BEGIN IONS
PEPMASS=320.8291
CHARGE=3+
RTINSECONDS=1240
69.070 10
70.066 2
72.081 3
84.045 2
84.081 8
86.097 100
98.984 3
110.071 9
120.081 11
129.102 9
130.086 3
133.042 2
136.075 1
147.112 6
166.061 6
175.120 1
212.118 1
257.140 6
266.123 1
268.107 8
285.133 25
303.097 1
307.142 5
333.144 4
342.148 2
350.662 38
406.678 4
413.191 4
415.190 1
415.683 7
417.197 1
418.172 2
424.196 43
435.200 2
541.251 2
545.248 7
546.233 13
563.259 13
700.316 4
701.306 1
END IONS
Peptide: IFHQQC[Carbamidomethyl]K
P(correct): 0.99
Monoisotopic mass: 959.4647 Da
Mass error: +0.8 ppm
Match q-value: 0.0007
Protein: Glucose-6-phosphate 1-dehydrogenase (G6PD, P11413)
Protein positions: 380-386
Protein's organism: Homo sapiens
Neutral mass: 959.465 Da
Cleavage: one end was not made by the enzyme
Annotated peaks: 84.045 (imm Q-17), 84.081 (imm K-17), 86.097 (imm L/I), 110.071 (imm H), 120.081 (imm F), 129.102 (y1-18), 130.086 (y1-17), 133.042 (imm C(cam)), 147.112 (y1), 257.140 (FH-28 internal), 266.123 (HQ internal), 285.133 (FH internal), 307.142 (y2), 342.148 (y5-17(2+)), 350.662 (y5(2+)), 413.191 (FHQ internal), 415.683 (y6-17(2+)), 418.172 (y3-17), 424.196 (y6(2+)), 435.200 (y3), 541.251 (FHQQ internal), 545.248 (y4-18), 546.233 (y4-17), 563.259 (y4), 700.316 (y5)

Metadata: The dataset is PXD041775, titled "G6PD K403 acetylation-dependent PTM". The sample is from Homo sapiens. The study asks which posttranslational modifications of G6PD depend on acetylation of lysine 403. Site-specifically acetylated, Flag-tagged G6PD (acetyl-K403, or a control variant) was expressed in HEK293T cells by genetic code expansion, co-expressed with active Fyn kinase or catalytically inactive Fyn. It was then immunoprecipitated and analysed by LC-MS/MS for modification sites. Sample conditions: strain: HEK293T; material: immunoprecipitated Flag-tagged G6PD (gel band); extract: anti-Flag immunoprecipitation, in-gel tryptic digest. Cleavage enzyme: trypsin. Data were collected with HCD fragmentation on Q Exactive.